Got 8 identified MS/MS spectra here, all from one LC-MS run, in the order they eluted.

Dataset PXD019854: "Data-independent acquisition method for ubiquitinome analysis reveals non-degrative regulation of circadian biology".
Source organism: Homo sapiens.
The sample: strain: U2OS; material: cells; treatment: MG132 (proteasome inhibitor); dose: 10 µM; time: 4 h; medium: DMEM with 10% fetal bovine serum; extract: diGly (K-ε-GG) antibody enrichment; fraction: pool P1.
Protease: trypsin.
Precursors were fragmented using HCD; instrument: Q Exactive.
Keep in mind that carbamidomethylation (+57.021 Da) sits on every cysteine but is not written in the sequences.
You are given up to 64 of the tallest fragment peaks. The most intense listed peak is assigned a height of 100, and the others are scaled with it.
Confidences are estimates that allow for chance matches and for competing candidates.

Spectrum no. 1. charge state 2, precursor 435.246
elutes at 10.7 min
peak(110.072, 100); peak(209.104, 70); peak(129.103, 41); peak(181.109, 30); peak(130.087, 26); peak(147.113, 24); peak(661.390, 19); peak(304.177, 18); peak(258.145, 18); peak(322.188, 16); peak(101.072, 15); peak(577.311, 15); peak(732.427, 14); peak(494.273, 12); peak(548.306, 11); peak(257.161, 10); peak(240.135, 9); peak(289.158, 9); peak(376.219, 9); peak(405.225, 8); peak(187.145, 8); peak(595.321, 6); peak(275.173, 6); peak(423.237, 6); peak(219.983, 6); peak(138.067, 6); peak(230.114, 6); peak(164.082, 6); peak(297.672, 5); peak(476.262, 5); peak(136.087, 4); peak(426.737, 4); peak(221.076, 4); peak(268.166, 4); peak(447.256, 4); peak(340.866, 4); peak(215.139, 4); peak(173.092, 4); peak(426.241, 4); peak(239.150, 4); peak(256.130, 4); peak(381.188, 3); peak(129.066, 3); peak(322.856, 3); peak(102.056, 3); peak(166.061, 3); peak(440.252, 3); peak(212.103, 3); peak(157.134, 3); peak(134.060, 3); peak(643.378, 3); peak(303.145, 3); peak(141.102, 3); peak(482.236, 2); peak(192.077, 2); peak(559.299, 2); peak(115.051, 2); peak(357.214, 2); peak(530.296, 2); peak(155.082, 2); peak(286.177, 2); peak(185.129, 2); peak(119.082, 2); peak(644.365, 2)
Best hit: HKDTIQK - 95%
Bond coverage: 5 of 6 | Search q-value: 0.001
Annotation:
peak(110.072, 100) [immonium H]; peak(209.104, 70) [unknown]; peak(129.103, 41) [y(1)-H2O]; peak(181.109, 30) [unknown]; peak(130.087, 26) [y(1)-NH3]; peak(147.113, 24) [y(1)]; peak(661.390, 19) [unknown]; peak(304.177, 18) [unknown]; peak(258.145, 18) [y(2)-NH3]; peak(322.188, 16) [unknown]; peak(101.072, 15) [immonium Q]; peak(577.311, 15) [b(5)-H2O]; peak(732.427, 14) [y(6)]; peak(494.273, 12) [unknown]; peak(548.306, 11) [unknown]; peak(257.161, 10) [y(2)-H2O]; peak(240.135, 9) [unknown]; peak(289.158, 9) [b(5)-H2O++]; peak(376.219, 9) [unknown]; peak(405.225, 8) [unknown]; peak(187.145, 8) [unknown]; peak(595.321, 6) [b(5)]; peak(275.173, 6) [y(2)]; peak(423.237, 6) [unknown]; peak(219.983, 6) [unknown]; peak(138.067, 6) [unknown]; peak(230.114, 6) [unknown]; peak(164.082, 6) [unknown]; peak(297.672, 5) [unknown]; peak(476.262, 5) [unknown]; peak(136.087, 4) [unknown]; peak(426.737, 4) [parent-NH3++]; peak(221.076, 4) [unknown]; peak(268.166, 4) [unknown]; peak(447.256, 4) [unknown]; peak(340.866, 4) [unknown]; peak(215.139, 4) [unknown]; peak(173.092, 4) [unknown]; peak(426.241, 4) [parent-H2O++]; peak(239.150, 4) [unknown]; peak(256.130, 4) [unknown]; peak(381.188, 3) [b(3)]; peak(129.066, 3) [unknown]; peak(322.856, 3) [unknown]; peak(102.056, 3) [unknown]; peak(166.061, 3) [unknown]; peak(440.252, 3) [unknown]; peak(212.103, 3) [unknown]; peak(157.134, 3) [unknown]; peak(134.060, 3) [unknown]; peak(643.378, 3) [unknown]; peak(303.145, 3) [unknown]; peak(141.102, 3) [unknown]; peak(482.236, 2) [b(4)]; peak(192.077, 2) [unknown]; peak(559.299, 2) [unknown]; peak(115.051, 2) [unknown]; peak(357.214, 2) [unknown]; peak(530.296, 2) [unknown]; peak(155.082, 2) [unknown]; peak(286.177, 2) [unknown]; peak(185.129, 2) [unknown]; peak(119.082, 2) [unknown]; peak(644.365, 2) [unknown]

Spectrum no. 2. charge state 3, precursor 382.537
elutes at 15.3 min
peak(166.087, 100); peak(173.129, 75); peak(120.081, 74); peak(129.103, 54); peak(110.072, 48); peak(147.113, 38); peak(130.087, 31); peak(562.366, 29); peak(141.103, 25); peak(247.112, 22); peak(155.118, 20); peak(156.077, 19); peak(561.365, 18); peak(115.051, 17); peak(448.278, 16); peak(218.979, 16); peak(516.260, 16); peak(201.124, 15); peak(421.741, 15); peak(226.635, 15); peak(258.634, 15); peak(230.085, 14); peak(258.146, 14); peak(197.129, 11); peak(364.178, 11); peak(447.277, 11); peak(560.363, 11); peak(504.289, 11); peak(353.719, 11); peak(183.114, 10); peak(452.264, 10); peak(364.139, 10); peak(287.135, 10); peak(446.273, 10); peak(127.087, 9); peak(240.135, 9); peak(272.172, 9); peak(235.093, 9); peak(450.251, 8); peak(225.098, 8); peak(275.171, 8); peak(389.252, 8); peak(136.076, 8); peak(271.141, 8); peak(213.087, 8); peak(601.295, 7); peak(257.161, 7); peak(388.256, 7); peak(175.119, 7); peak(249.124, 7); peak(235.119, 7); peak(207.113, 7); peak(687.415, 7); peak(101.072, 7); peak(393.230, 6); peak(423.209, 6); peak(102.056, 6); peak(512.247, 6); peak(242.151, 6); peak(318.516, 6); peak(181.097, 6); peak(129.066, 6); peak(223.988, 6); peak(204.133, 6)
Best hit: VM(+15.99)PDGK(+114.04)IQK - 90%
Bond coverage: 5 of 8 | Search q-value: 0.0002
Annotation:
peak(166.087, 100) [unknown]; peak(173.129, 75) [unknown]; peak(120.081, 74) [unknown]; peak(129.103, 54) [y(1)-H2O]; peak(110.072, 48) [unknown]; peak(147.113, 38) [y(1)]; peak(130.087, 31) [y(1)-NH3]; peak(562.366, 29) [unknown]; peak(141.103, 25) [unknown]; peak(247.112, 22) [b(2)]; peak(155.118, 20) [unknown]; peak(156.077, 19) [unknown]; peak(561.365, 18) [unknown]; peak(115.051, 17) [unknown]; peak(448.278, 16) [unknown]; peak(218.979, 16) [unknown]; peak(516.260, 16) [unknown]; peak(201.124, 15) [unknown]; peak(421.741, 15) [unknown]; peak(226.635, 15) [unknown]; peak(258.634, 15) [unknown]; peak(230.085, 14) [unknown]; peak(258.146, 14) [y(2)-NH3]; peak(197.129, 11) [unknown]; peak(364.178, 11) [unknown]; peak(447.277, 11) [unknown]; peak(560.363, 11) [unknown]; peak(504.289, 11) [unknown]; peak(353.719, 11) [unknown]; peak(183.114, 10) [b(2)-CH4SO]; peak(452.264, 10) [unknown]; peak(364.139, 10) [unknown]; peak(287.135, 10) [unknown]; peak(446.273, 10) [unknown]; peak(127.087, 9) [unknown]; peak(240.135, 9) [unknown]; peak(272.172, 9) [unknown]; peak(235.093, 9) [unknown]; peak(450.251, 8) [y(7)++]; peak(225.098, 8) [unknown]; peak(275.171, 8) [y(2)]; peak(389.252, 8) [unknown]; peak(136.076, 8) [unknown]; peak(271.141, 8) [unknown]; peak(213.087, 8) [unknown]; peak(601.295, 7) [unknown]; peak(257.161, 7) [y(2)-H2O]; peak(388.256, 7) [y(3)]; peak(175.119, 7) [unknown]; peak(249.124, 7) [unknown]; peak(235.119, 7) [unknown]; peak(207.113, 7) [unknown]; peak(687.415, 7) [y(5)]; peak(101.072, 7) [immonium Q]; peak(393.230, 6) [unknown]; peak(423.209, 6) [unknown]; peak(102.056, 6) [unknown]; peak(512.247, 6) [unknown]; peak(242.151, 6) [unknown]; peak(318.516, 6) [unknown]; peak(181.097, 6) [unknown]; peak(129.066, 6) [unknown]; peak(223.988, 6) [unknown]; peak(204.133, 6) [unknown]

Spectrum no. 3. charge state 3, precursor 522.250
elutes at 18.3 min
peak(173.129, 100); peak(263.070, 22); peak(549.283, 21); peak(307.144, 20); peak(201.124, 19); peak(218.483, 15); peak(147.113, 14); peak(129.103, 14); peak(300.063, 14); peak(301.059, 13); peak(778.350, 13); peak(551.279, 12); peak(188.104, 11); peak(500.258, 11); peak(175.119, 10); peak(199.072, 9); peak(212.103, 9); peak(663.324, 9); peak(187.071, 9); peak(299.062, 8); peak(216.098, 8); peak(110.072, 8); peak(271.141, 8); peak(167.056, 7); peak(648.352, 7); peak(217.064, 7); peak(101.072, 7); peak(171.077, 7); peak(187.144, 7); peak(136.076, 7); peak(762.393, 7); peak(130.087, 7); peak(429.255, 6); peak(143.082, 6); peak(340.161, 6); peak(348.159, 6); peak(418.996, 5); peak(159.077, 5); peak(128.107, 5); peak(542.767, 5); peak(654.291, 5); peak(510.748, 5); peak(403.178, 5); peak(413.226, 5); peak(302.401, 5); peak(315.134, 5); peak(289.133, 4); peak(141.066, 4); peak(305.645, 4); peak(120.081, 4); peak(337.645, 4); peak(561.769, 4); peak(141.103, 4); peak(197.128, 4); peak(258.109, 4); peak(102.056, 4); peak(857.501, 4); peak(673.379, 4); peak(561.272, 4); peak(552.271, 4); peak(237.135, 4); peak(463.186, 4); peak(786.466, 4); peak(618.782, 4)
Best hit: NTIDTK(+114.04)DYSTHR - 99%
Bond coverage: 9 of 11 | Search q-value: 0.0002
Annotation:
peak(173.129, 100) [unknown]; peak(263.070, 22) [unknown]; peak(549.283, 21) [unknown]; peak(307.144, 20) [unknown]; peak(201.124, 19) [unknown]; peak(218.483, 15) [unknown]; peak(147.113, 14) [unknown]; peak(129.103, 14) [unknown]; peak(300.063, 14) [unknown]; peak(301.059, 13) [unknown]; peak(778.350, 13) [y(6)]; peak(551.279, 12) [unknown]; peak(188.104, 11) [a(2)]; peak(500.258, 11) [y(4)]; peak(175.119, 10) [y(1)]; peak(199.072, 9) [b(2)-NH3]; peak(212.103, 9) [unknown]; peak(663.324, 9) [y(5)]; peak(187.071, 9) [unknown]; peak(299.062, 8) [unknown]; peak(216.098, 8) [b(2)]; peak(110.072, 8) [immonium H]; peak(271.141, 8) [unknown]; peak(167.056, 7) [unknown]; peak(648.352, 7) [unknown]; peak(217.064, 7) [unknown]; peak(101.072, 7) [unknown]; peak(171.077, 7) [unknown]; peak(187.144, 7) [unknown]; peak(136.076, 7) [immonium Y]; peak(762.393, 7) [unknown]; peak(130.087, 7) [unknown]; peak(429.255, 6) [unknown]; peak(143.082, 6) [unknown]; peak(340.161, 6) [unknown]; peak(348.159, 6) [unknown]; peak(418.996, 5) [unknown]; peak(159.077, 5) [unknown]; peak(128.107, 5) [unknown]; peak(542.767, 5) [unknown]; peak(654.291, 5) [unknown]; peak(510.748, 5) [y(7)++]; peak(403.178, 5) [unknown]; peak(413.226, 5) [y(3)]; peak(302.401, 5) [unknown]; peak(315.134, 5) [unknown]; peak(289.133, 4) [unknown]; peak(141.066, 4) [unknown]; peak(305.645, 4) [unknown]; peak(120.081, 4) [unknown]; peak(337.645, 4) [unknown]; peak(561.769, 4) [y(8)++ isotope]; peak(141.103, 4) [unknown]; peak(197.128, 4) [unknown]; peak(258.109, 4) [unknown]; peak(102.056, 4) [unknown]; peak(857.501, 4) [unknown]; peak(673.379, 4) [unknown]; peak(561.272, 4) [y(8)++]; peak(552.271, 4) [y(8)-H2O++]; peak(237.135, 4) [unknown]; peak(463.186, 4) [unknown]; peak(786.466, 4) [unknown]; peak(618.782, 4) [y(9)++]

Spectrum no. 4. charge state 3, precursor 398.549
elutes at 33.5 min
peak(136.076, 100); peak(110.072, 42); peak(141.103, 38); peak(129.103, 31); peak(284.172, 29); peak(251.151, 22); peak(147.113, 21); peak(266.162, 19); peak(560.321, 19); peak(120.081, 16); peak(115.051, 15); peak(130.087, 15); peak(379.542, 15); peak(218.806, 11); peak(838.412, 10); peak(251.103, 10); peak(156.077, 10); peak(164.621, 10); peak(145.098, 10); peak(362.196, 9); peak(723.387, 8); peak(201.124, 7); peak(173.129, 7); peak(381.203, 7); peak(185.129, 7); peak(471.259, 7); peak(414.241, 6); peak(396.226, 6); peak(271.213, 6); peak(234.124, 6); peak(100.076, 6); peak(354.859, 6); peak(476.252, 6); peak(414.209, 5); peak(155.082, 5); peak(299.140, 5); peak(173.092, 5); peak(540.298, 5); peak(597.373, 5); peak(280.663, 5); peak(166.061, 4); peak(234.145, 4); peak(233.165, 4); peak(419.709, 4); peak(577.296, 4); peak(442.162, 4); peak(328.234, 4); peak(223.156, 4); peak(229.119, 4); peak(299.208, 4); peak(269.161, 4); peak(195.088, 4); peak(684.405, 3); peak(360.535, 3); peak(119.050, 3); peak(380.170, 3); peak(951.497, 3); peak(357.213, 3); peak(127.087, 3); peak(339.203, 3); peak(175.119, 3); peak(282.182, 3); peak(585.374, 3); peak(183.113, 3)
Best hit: K(+114.04)LDYYLHK - 99%
Bond coverage: 6 of 7 | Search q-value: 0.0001
Annotation:
peak(136.076, 100) [immonium Y]; peak(110.072, 42) [immonium H]; peak(141.103, 38) [unknown]; peak(129.103, 31) [y(1)-H2O]; peak(284.172, 29) [y(2)]; peak(251.151, 22) [internal LH]; peak(147.113, 21) [y(1)]; peak(266.162, 19) [y(2)-H2O]; peak(560.321, 19) [y(4)]; peak(120.081, 16) [unknown]; peak(115.051, 15) [unknown]; peak(130.087, 15) [y(1)-NH3]; peak(379.542, 15) [unknown]; peak(218.806, 11) [unknown]; peak(838.412, 10) [y(6)]; peak(251.103, 10) [unknown]; peak(156.077, 10) [unknown]; peak(164.621, 10) [unknown]; peak(145.098, 10) [unknown]; peak(362.196, 9) [y(5)++]; peak(723.387, 8) [y(5)]; peak(201.124, 7) [internal LD-CO]; peak(173.129, 7) [unknown]; peak(381.203, 7) [unknown]; peak(185.129, 7) [unknown]; peak(471.259, 7) [b(3)]; peak(414.241, 6) [unknown]; peak(396.226, 6) [unknown]; peak(271.213, 6) [unknown]; peak(234.124, 6) [unknown]; peak(100.076, 6) [unknown]; peak(354.859, 6) [unknown]; peak(476.252, 6) [y(7)++]; peak(414.209, 5) [unknown]; peak(155.082, 5) [unknown]; peak(299.140, 5) [unknown]; peak(173.092, 5) [unknown]; peak(540.298, 5) [unknown]; peak(597.373, 5) [unknown]; peak(280.663, 5) [y(4)++]; peak(166.061, 4) [unknown]; peak(234.145, 4) [unknown]; peak(233.165, 4) [unknown]; peak(419.709, 4) [y(6)++]; peak(577.296, 4) [unknown]; peak(442.162, 4) [internal DYY]; peak(328.234, 4) [a(2)]; peak(223.156, 4) [internal LH-CO]; peak(229.119, 4) [internal LD]; peak(299.208, 4) [unknown]; peak(269.161, 4) [unknown]; peak(195.088, 4) [unknown]; peak(684.405, 3) [unknown]; peak(360.535, 3) [unknown]; peak(119.050, 3) [unknown]; peak(380.170, 3) [unknown]; peak(951.497, 3) [y(7)]; peak(357.213, 3) [unknown]; peak(127.087, 3) [unknown]; peak(339.203, 3) [b(2)-NH3]; peak(175.119, 3) [unknown]; peak(282.182, 3) [unknown]; peak(585.374, 3) [unknown]; peak(183.113, 3) [unknown]

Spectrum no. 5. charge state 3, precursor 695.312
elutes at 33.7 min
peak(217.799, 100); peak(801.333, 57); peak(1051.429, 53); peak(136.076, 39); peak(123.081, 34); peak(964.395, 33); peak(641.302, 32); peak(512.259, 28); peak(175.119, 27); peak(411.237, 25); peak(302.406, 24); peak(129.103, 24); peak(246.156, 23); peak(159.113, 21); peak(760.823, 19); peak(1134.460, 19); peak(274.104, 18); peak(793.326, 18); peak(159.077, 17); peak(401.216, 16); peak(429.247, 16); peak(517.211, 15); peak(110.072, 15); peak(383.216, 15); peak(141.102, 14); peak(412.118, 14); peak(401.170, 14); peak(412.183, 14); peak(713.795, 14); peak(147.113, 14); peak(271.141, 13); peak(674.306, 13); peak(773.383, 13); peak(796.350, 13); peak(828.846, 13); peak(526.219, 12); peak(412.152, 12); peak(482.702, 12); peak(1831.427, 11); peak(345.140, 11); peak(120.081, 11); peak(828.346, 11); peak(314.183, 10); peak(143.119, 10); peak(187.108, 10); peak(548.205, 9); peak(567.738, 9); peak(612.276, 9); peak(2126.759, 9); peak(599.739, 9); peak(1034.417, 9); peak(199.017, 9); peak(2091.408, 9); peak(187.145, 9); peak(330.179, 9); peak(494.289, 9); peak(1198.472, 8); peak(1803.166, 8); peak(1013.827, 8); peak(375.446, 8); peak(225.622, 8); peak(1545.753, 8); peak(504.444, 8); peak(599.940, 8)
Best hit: VSK(+114.04)ASADLM(+15.99)SYCEEHAR - 99%
Bond coverage: 13 of 16 | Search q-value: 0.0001
Annotation:
peak(217.799, 100) [unknown]; peak(801.333, 57) [y(6)]; peak(1051.429, 53) [y(8)]; peak(136.076, 39) [immonium Y]; peak(123.081, 34) [unknown]; peak(964.395, 33) [y(7)]; peak(641.302, 32) [y(5)]; peak(512.259, 28) [y(4)]; peak(175.119, 27) [y(1)]; peak(411.237, 25) [b(3)-H2O]; peak(302.406, 24) [unknown]; peak(129.103, 24) [unknown]; peak(246.156, 23) [y(2)]; peak(159.113, 21) [a(2)]; peak(760.823, 19) [unknown]; peak(1134.460, 19) [y(9)-CH4SO]; peak(274.104, 18) [internal SAD]; peak(793.326, 18) [unknown]; peak(159.077, 17) [internal AS]; peak(401.216, 16) [internal SK(+114.04)A]; peak(429.247, 16) [b(3)]; peak(517.211, 15) [y(8)-H2O++]; peak(110.072, 15) [immonium H]; peak(383.216, 15) [y(3)]; peak(141.102, 14) [unknown]; peak(412.118, 14) [unknown]; peak(401.170, 14) [y(6)++]; peak(412.183, 14) [unknown]; peak(713.795, 14) [y(11)++]; peak(147.113, 14) [unknown]; peak(271.141, 13) [unknown]; peak(674.306, 13) [unknown]; peak(773.383, 13) [b(7)]; peak(796.350, 13) [y(14)-CH4SO++]; peak(828.846, 13) [y(14)++ isotope]; peak(526.219, 12) [y(8)++]; peak(412.152, 12) [unknown]; peak(482.702, 12) [y(7)++]; peak(1831.427, 11) [unknown]; peak(345.140, 11) [internal ASAD]; peak(120.081, 11) [unknown]; peak(828.346, 11) [y(14)++]; peak(314.183, 10) [internal K(+114.04)A]; peak(143.119, 10) [unknown]; peak(187.108, 10) [b(2)]; peak(548.205, 9) [unknown]; peak(567.738, 9) [y(9)-CH4SO++]; peak(612.276, 9) [unknown]; peak(2126.759, 9) [unknown]; peak(599.739, 9) [y(9)++]; peak(1034.417, 9) [unknown]; peak(199.017, 9) [unknown]; peak(2091.408, 9) [unknown]; peak(187.145, 9) [unknown]; peak(330.179, 9) [internal SK(+114.04)]; peak(494.289, 9) [unknown]; peak(1198.472, 8) [y(9)]; peak(1803.166, 8) [unknown]; peak(1013.827, 8) [unknown]; peak(375.446, 8) [unknown]; peak(225.622, 8) [unknown]; peak(1545.753, 8) [unknown]; peak(504.444, 8) [unknown]; peak(599.940, 8) [unknown]

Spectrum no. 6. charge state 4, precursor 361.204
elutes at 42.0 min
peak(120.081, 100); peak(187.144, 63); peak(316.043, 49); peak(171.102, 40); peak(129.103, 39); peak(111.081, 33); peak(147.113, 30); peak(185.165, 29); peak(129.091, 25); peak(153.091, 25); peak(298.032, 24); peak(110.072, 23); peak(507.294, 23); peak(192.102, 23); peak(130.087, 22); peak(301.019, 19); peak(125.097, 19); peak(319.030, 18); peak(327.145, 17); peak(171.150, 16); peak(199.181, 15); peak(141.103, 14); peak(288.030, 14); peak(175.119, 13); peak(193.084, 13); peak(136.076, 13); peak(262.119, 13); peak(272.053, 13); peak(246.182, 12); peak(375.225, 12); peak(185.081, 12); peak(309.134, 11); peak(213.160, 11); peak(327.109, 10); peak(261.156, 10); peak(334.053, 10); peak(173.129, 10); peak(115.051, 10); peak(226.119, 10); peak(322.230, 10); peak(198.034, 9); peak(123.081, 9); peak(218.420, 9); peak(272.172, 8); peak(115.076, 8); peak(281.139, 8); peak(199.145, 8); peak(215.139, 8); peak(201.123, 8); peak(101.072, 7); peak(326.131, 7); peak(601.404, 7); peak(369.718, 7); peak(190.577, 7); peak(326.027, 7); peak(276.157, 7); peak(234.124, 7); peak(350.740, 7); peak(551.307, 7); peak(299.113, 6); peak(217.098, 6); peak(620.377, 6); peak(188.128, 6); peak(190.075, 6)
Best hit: FNK(+114.04)SLGHGLINK - 90%
Bond coverage: 4 of 11 | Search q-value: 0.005
Annotation:
peak(120.081, 100) [immonium F]; peak(187.144, 63) [unknown]; peak(316.043, 49) [unknown]; peak(171.102, 40) [unknown]; peak(129.103, 39) [y(1)-H2O]; peak(111.081, 33) [unknown]; peak(147.113, 30) [y(1)]; peak(185.165, 29) [unknown]; peak(129.091, 25) [unknown]; peak(153.091, 25) [unknown]; peak(298.032, 24) [unknown]; peak(110.072, 23) [immonium H]; peak(507.294, 23) [unknown]; peak(192.102, 23) [unknown]; peak(130.087, 22) [y(1)-NH3]; peak(301.019, 19) [unknown]; peak(125.097, 19) [unknown]; peak(319.030, 18) [unknown]; peak(327.145, 17) [unknown]; peak(171.150, 16) [unknown]; peak(199.181, 15) [unknown]; peak(141.103, 14) [unknown]; peak(288.030, 14) [unknown]; peak(175.119, 13) [unknown]; peak(193.084, 13) [unknown]; peak(136.076, 13) [unknown]; peak(262.119, 13) [b(2)]; peak(272.053, 13) [unknown]; peak(246.182, 12) [unknown]; peak(375.225, 12) [unknown]; peak(185.081, 12) [unknown]; peak(309.134, 11) [unknown]; peak(213.160, 11) [unknown]; peak(327.109, 10) [unknown]; peak(261.156, 10) [y(2)]; peak(334.053, 10) [unknown]; peak(173.129, 10) [unknown]; peak(115.051, 10) [unknown]; peak(226.119, 10) [unknown]; peak(322.230, 10) [unknown]; peak(198.034, 9) [unknown]; peak(123.081, 9) [unknown]; peak(218.420, 9) [unknown]; peak(272.172, 8) [unknown]; peak(115.076, 8) [unknown]; peak(281.139, 8) [unknown]; peak(199.145, 8) [unknown]; peak(215.139, 8) [unknown]; peak(201.123, 8) [unknown]; peak(101.072, 7) [unknown]; peak(326.131, 7) [unknown]; peak(601.404, 7) [unknown]; peak(369.718, 7) [y(7)++]; peak(190.577, 7) [unknown]; peak(326.027, 7) [unknown]; peak(276.157, 7) [unknown]; peak(234.124, 7) [a(2)]; peak(350.740, 7) [unknown]; peak(551.307, 7) [unknown]; peak(299.113, 6) [unknown]; peak(217.098, 6) [unknown]; peak(620.377, 6) [unknown]; peak(188.128, 6) [unknown]; peak(190.075, 6) [unknown]

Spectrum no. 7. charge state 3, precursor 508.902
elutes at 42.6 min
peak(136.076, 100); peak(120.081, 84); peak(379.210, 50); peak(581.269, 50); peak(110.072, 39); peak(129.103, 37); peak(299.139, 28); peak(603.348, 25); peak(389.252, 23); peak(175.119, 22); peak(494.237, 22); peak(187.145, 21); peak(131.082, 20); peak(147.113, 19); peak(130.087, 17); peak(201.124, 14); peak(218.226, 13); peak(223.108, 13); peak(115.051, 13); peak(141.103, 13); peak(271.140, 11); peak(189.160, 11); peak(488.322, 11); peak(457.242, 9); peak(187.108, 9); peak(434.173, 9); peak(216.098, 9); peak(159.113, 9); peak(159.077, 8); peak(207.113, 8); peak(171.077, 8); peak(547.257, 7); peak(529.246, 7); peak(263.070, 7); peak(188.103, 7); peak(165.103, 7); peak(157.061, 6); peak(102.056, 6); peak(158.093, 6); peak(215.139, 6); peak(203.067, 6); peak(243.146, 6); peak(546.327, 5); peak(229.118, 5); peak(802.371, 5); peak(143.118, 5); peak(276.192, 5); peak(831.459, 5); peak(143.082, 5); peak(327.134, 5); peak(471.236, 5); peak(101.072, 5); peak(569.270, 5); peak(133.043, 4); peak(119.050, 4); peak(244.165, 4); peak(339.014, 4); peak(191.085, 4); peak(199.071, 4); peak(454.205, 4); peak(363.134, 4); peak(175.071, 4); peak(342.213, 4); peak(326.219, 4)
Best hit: YYK(+114.04)NNFSDGFR - 99%
Bond coverage: 6 of 10 | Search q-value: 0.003
Annotation:
peak(136.076, 100) [immonium Y]; peak(120.081, 84) [immonium F]; peak(379.210, 50) [y(3)]; peak(581.269, 50) [y(5)]; peak(110.072, 39) [unknown]; peak(129.103, 37) [unknown]; peak(299.139, 28) [a(2)]; peak(603.348, 25) [unknown]; peak(389.252, 23) [unknown]; peak(175.119, 22) [y(1)]; peak(494.237, 22) [y(4)]; peak(187.145, 21) [unknown]; peak(131.082, 20) [unknown]; peak(147.113, 19) [unknown]; peak(130.087, 17) [unknown]; peak(201.124, 14) [unknown]; peak(218.226, 13) [unknown]; peak(223.108, 13) [unknown]; peak(115.051, 13) [unknown]; peak(141.103, 13) [unknown]; peak(271.140, 11) [unknown]; peak(189.160, 11) [unknown]; peak(488.322, 11) [unknown]; peak(457.242, 9) [unknown]; peak(187.108, 9) [unknown]; peak(434.173, 9) [unknown]; peak(216.098, 9) [unknown]; peak(159.113, 9) [unknown]; peak(159.077, 8) [unknown]; peak(207.113, 8) [unknown]; peak(171.077, 8) [unknown]; peak(547.257, 7) [unknown]; peak(529.246, 7) [unknown]; peak(263.070, 7) [unknown]; peak(188.103, 7) [unknown]; peak(165.103, 7) [unknown]; peak(157.061, 6) [unknown]; peak(102.056, 6) [unknown]; peak(158.093, 6) [y(1)-NH3]; peak(215.139, 6) [unknown]; peak(203.067, 6) [internal SD]; peak(243.146, 6) [unknown]; peak(546.327, 5) [unknown]; peak(229.118, 5) [unknown]; peak(802.371, 5) [unknown]; peak(143.118, 5) [unknown]; peak(276.192, 5) [unknown]; peak(831.459, 5) [unknown]; peak(143.082, 5) [unknown]; peak(327.134, 5) [b(2)]; peak(471.236, 5) [unknown]; peak(101.072, 5) [unknown]; peak(569.270, 5) [b(3)]; peak(133.043, 4) [unknown]; peak(119.050, 4) [unknown]; peak(244.165, 4) [unknown]; peak(339.014, 4) [unknown]; peak(191.085, 4) [unknown]; peak(199.071, 4) [unknown]; peak(454.205, 4) [unknown]; peak(363.134, 4) [unknown]; peak(175.071, 4) [internal SD-CO]; peak(342.213, 4) [unknown]; peak(326.219, 4) [unknown]

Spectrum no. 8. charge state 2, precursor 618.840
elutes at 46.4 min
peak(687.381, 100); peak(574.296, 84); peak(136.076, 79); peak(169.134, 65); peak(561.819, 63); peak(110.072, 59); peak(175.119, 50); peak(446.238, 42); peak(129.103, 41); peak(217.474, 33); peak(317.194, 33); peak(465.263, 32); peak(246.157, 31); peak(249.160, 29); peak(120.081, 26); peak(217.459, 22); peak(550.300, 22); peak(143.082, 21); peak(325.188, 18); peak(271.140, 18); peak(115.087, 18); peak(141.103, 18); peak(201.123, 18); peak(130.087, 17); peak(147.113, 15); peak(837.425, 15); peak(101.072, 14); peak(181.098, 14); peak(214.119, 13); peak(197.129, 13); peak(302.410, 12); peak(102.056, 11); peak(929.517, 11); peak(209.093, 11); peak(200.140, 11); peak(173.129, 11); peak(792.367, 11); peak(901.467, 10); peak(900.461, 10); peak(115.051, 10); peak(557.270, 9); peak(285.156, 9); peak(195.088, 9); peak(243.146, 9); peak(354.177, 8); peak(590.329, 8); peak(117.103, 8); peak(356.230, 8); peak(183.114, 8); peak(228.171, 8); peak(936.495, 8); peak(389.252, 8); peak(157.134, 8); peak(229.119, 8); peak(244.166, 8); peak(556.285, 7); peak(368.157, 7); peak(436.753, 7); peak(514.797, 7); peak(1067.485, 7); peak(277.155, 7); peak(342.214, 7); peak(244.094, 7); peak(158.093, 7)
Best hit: (-17.03)-QPVK(+114.04)LQEAAR - 99%
Bond coverage: 8 of 9 | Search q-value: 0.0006
Annotation:
peak(687.381, 100) [y(6)]; peak(574.296, 84) [y(5)]; peak(136.076, 79) [unknown]; peak(169.134, 65) [unknown]; peak(561.819, 63) [unknown]; peak(110.072, 59) [unknown]; peak(175.119, 50) [y(1)]; peak(446.238, 42) [y(4)]; peak(129.103, 41) [unknown]; peak(217.474, 33) [unknown]; peak(317.194, 33) [y(3)]; peak(465.263, 32) [y(7)++]; peak(246.157, 31) [y(2)]; peak(249.160, 29) [unknown]; peak(120.081, 26) [unknown]; peak(217.459, 22) [unknown]; peak(550.300, 22) [b(4)]; peak(143.082, 21) [unknown]; peak(325.188, 18) [unknown]; peak(271.140, 18) [unknown]; peak(115.087, 18) [unknown]; peak(141.103, 18) [unknown]; peak(201.123, 18) [unknown]; peak(130.087, 17) [unknown]; peak(147.113, 15) [unknown]; peak(837.425, 15) [unknown]; peak(101.072, 14) [immonium Q]; peak(181.098, 14) [a(2)]; peak(214.119, 13) [unknown]; peak(197.129, 13) [unknown]; peak(302.410, 12) [unknown]; peak(102.056, 11) [immonium E]; peak(929.517, 11) [y(7)]; peak(209.093, 11) [b(2)]; peak(200.140, 11) [unknown]; peak(173.129, 11) [unknown]; peak(792.367, 11) [unknown]; peak(901.467, 10) [unknown]; peak(900.461, 10) [unknown]; peak(115.051, 10) [unknown]; peak(557.270, 9) [y(5)-NH3]; peak(285.156, 9) [unknown]; peak(195.088, 9) [unknown]; peak(243.146, 9) [unknown]; peak(354.177, 8) [unknown]; peak(590.329, 8) [unknown]; peak(117.103, 8) [unknown]; peak(356.230, 8) [unknown]; peak(183.114, 8) [unknown]; peak(228.171, 8) [unknown]; peak(936.495, 8) [unknown]; peak(389.252, 8) [unknown]; peak(157.134, 8) [unknown]; peak(229.119, 8) [unknown]; peak(244.166, 8) [unknown]; peak(556.285, 7) [y(5)-H2O]; peak(368.157, 7) [unknown]; peak(436.753, 7) [unknown]; peak(514.797, 7) [y(8)++]; peak(1067.485, 7) [unknown]; peak(277.155, 7) [unknown]; peak(342.214, 7) [unknown]; peak(244.094, 7) [unknown]; peak(158.093, 7) [y(1)-NH3]